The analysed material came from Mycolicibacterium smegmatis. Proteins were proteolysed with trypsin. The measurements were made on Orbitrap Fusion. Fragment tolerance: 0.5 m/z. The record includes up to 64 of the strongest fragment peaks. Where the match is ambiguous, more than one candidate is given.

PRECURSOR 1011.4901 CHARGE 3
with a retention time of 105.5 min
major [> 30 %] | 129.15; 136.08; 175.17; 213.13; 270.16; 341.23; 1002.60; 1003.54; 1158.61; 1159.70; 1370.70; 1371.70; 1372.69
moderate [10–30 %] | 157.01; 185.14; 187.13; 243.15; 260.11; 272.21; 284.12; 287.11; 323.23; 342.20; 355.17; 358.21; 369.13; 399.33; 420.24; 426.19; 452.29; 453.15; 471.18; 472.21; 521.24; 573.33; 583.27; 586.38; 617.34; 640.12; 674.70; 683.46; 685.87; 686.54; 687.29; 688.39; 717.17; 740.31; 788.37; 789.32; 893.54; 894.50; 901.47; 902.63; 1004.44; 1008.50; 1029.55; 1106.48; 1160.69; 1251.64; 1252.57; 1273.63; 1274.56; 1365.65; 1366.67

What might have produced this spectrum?
MKIEDYLDADGNIAIPDGVTLTSYFDR (0.99)

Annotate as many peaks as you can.
immonium Y = 136.08, y1 = 175.17, b3^2+ = 187.13, b2-17 = 243.15, b2 = 260.11, y2-18 = 272.21, b3-18 = 355.17, y3-17 = 420.24, y4-17 = 583.27, b5 = 617.34, b12^2+ = 683.46, y12^2+ = 685.87, y5 = 687.29, y5 isotope = 688.39, b13^2+ = 740.31, y6 = 788.37, b7 = 893.54, b7 isotope = 894.50, y7 = 901.47, y8 = 1002.60, b8 = 1008.50, y10 = 1158.61, y10 isotope = 1159.70, b11 = 1251.64, y11 = 1273.63, y11 isotope = 1274.56, b12 = 1365.65, b12 isotope = 1366.67, y12 = 1370.70, y12 isotope = 1371.70

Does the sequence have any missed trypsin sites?
The enzyme failed to cut after K2, giving a count of 1.